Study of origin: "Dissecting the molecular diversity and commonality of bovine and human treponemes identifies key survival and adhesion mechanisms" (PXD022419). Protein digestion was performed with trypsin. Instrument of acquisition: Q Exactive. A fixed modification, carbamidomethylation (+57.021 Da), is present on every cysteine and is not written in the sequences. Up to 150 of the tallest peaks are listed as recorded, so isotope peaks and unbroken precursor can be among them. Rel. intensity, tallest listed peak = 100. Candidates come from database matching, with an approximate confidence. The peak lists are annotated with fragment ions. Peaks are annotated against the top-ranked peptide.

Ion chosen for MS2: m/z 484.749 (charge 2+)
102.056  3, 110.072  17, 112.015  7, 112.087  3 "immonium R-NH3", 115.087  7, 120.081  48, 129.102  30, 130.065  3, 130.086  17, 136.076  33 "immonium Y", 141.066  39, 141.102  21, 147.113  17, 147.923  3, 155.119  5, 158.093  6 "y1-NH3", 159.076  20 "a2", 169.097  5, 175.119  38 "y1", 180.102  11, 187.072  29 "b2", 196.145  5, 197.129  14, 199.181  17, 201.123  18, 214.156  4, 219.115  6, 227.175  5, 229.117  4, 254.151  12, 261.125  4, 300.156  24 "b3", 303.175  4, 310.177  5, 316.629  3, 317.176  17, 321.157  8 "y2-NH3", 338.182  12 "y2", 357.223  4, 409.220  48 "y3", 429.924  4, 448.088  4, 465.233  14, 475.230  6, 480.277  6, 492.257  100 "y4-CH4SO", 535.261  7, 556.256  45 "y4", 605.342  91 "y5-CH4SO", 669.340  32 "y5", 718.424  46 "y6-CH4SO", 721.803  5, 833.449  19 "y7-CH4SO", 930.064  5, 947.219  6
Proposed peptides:
1) ADLLM(ox)AYR	99%
Modifications: oxidation on M5; Molecular formula: C42H69N11O13S; Monoisotopic mass: 967.4797 Da; Matched intensity: 57%; Bonds covered: 6 of 7; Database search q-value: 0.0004; Neutral mass: 967.483 Da; Order not fixed by the main ion series: A1-D2